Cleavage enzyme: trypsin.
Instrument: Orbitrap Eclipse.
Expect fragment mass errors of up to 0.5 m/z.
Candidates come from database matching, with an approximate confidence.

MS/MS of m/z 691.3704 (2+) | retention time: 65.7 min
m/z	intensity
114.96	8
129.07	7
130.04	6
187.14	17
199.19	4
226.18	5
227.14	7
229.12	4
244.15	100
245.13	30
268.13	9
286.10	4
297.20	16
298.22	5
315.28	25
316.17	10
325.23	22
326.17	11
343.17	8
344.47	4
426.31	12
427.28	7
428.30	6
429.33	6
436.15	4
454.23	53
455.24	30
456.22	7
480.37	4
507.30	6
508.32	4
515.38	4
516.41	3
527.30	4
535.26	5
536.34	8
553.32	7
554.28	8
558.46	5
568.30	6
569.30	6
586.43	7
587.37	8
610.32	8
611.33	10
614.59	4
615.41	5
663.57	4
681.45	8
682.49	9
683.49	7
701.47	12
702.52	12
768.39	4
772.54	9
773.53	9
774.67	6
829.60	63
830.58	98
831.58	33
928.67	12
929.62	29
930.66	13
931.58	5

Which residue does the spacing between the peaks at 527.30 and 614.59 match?
The difference is 87.29, which corresponds to serine (S), residue mass 87.03.

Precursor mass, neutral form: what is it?
1380.726 Da, from (m/z − 1.00728) × 2.

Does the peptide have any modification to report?
Yes - cyclisation to pyroglutamate on the N-terminus.

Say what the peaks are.
y2 +PK	244.15
y3 +A	315.28
y5 +VL	527.30
y6 +S	614.59
y7 +S	701.47
y8 +A	772.54
y9 +G	829.60
y10 +V	928.67
y13++ +GGE	586.43
b3 +[Gln->pyro-Glu]-QVG	268.13
b4 +G	325.23
b5 +E	454.23
b6 +V	553.32
b7 +G	610.32
b8 +A	681.45
b9 +S	768.39
y2-H2O	226.18
y2-NH3	227.14
b6-H2O	535.26
b6-NH3	536.34
a5	426.31
a4 or y3-H2O	297.20
parent-H2O++	682.49

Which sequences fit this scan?
1. [Gln->pyro-Glu]-QVGGEVGASSVLAPK: high, 99%

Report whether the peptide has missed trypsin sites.
No missed sites.

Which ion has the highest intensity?
The m/z 244.15 peak is y2, meaning the last 2 residues (PK), charge 1+.